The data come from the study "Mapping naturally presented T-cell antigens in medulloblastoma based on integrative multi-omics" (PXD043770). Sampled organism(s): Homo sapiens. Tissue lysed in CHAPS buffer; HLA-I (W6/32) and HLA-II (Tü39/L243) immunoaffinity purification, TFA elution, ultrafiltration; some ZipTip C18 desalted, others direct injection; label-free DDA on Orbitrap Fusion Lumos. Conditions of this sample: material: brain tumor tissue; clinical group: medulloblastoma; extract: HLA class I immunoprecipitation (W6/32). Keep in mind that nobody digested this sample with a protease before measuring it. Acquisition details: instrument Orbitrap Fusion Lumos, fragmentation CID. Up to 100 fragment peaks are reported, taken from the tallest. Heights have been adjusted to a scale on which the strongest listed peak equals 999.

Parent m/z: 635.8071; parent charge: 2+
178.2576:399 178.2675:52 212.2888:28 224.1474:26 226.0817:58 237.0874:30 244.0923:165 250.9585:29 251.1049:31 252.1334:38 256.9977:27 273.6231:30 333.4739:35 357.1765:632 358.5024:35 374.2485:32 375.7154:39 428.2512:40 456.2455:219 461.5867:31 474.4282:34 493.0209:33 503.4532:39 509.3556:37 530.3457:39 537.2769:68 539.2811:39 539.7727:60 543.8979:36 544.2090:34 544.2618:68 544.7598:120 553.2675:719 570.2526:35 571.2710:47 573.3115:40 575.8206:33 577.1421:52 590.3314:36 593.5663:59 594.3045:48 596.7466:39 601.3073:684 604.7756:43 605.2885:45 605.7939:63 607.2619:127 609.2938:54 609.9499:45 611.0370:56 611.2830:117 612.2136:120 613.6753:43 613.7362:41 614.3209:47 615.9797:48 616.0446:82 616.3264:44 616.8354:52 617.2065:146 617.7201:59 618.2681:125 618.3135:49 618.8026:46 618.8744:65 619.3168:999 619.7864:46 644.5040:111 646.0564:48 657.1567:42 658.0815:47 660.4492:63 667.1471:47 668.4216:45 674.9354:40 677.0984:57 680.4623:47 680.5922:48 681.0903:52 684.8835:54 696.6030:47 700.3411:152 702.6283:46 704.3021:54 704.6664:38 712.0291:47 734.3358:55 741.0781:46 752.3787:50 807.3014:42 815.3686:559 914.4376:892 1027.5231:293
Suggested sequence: NEIVDYNTRF
Est. probability: 99%
Modifications: none; Mass error: +0.5 ppm; Share of listed intensity explained: 41%; Backbone bonds with an ion: 6 of 9; Neutral mass: 1269.600 Da
Ions assigned:
m/z 914.4376: y7
m/z 553.2675: b9²⁺
m/z 357.1765: b3
m/z 815.3686: y6
m/z 1027.5231: y8
m/z 456.2455: b4
m/z 244.0923: b2
m/z 700.3411: y5
m/z 544.7598: b9-NH3²⁺
m/z 537.2769: y4
m/z 544.2618: b9-H2O²⁺
m/z 226.0817: b2-H2O
m/z 734.3358: b6
m/z 571.2710: b5
m/z 428.2512: a4